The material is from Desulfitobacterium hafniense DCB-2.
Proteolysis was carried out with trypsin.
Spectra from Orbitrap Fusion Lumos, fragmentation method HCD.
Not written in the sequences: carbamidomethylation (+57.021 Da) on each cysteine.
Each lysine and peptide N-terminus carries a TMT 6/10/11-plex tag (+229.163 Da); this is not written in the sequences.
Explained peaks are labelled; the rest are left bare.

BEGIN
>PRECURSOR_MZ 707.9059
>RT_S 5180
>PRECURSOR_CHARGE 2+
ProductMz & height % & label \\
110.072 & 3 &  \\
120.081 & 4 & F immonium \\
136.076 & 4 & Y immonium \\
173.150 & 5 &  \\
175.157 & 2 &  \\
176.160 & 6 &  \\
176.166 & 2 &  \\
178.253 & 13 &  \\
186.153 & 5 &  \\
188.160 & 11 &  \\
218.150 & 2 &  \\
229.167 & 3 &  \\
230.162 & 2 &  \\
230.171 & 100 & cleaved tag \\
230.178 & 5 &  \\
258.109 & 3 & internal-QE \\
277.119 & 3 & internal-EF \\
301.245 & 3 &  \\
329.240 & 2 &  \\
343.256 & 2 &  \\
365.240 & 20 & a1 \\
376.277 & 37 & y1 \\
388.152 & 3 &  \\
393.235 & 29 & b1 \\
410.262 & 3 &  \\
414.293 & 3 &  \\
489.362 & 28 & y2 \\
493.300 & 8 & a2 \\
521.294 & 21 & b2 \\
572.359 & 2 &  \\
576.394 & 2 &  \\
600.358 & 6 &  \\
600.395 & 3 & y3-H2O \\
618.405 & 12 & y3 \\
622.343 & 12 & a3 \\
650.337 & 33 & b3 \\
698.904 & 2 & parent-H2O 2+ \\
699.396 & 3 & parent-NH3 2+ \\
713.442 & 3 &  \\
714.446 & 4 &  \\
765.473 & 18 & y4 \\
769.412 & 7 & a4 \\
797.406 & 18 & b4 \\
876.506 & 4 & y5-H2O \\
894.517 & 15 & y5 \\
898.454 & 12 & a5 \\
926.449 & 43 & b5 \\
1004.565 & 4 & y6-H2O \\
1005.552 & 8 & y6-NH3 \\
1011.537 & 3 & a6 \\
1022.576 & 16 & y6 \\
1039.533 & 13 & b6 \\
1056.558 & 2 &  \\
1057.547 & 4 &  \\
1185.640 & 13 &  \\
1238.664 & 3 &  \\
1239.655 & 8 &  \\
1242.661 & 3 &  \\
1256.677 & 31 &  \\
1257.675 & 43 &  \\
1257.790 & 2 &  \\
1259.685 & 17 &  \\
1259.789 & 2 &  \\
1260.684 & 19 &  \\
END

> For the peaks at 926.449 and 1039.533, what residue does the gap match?
Here the gap is 113.084, a match for leucine or isoleucine (L/I) with its residue mass of 113.084.

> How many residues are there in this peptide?
The peptide has 7 residues.

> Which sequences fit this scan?
YQEFELK
Conf.: confident

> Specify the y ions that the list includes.
y1, y2, y3, y4, y5 and y6.